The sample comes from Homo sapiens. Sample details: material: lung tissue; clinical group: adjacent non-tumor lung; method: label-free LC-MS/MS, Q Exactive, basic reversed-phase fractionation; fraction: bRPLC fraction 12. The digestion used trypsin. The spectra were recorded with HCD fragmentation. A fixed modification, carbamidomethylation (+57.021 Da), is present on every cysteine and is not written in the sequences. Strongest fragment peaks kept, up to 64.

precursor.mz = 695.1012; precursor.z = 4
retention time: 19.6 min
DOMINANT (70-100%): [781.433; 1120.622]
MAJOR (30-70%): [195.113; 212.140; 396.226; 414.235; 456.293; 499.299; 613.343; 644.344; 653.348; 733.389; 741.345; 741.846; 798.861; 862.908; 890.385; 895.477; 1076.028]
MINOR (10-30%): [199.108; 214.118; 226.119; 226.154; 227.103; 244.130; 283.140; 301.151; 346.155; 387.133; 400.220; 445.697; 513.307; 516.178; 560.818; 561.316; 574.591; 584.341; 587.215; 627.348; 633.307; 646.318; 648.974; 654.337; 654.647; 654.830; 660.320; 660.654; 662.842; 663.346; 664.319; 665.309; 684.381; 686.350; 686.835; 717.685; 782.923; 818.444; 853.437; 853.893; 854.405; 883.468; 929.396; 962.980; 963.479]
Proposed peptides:
1) [+43.0058]-AVGDKLPECEAVCGKPKNPANPVQR [0.99]
Modified residues: carbamylation on the N-terminus
Formula: C116H193N37O38S2
Calculated monoisotopic mass: 2776.3749 Da
Precursor error: +0.3 ppm
Bonds covered: 12 of 24
Observed mass: 2776.376 Da
Peak annotations: 499.299: y4+, 613.343: y5+, 684.381: y6+, 781.433: y7+, 895.477: y8+, 1120.622: y10+, 560.818: y10++, 733.389: y13++, 782.923: y14++, 818.444: y15++, 962.980: y17++, 1076.028: y19++, 717.685: y19+++, 214.118: b2+, 627.348: b6+, 853.437: b8+, 283.140: int(NPA), 301.151: int(GDK), 346.155: int(CGK), 387.133: int(PEC), 400.220: int(VGDK), 414.235: int(GDKL), 516.178: int(PECE), 587.215: int(PECEA), 561.316: y10++ isotope, 963.479: y17++ isotope